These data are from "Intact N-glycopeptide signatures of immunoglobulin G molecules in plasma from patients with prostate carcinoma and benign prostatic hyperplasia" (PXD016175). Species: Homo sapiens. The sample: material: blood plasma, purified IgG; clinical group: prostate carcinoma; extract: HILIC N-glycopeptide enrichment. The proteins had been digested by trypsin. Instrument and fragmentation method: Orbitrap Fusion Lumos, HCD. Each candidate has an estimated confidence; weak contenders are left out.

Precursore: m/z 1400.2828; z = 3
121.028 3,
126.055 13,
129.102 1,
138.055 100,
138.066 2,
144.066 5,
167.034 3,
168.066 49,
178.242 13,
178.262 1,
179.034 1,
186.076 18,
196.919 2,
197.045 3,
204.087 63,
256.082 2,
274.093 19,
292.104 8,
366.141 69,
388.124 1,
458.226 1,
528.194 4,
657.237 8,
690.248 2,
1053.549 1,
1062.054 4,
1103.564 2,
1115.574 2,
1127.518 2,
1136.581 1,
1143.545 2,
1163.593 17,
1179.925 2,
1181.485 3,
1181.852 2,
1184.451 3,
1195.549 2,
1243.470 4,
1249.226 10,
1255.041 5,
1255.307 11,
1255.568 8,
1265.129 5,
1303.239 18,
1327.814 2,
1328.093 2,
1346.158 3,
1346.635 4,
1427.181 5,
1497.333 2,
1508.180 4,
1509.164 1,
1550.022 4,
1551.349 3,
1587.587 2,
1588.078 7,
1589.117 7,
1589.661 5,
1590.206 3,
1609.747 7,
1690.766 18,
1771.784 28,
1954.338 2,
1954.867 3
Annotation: none
Best candidate: unidentified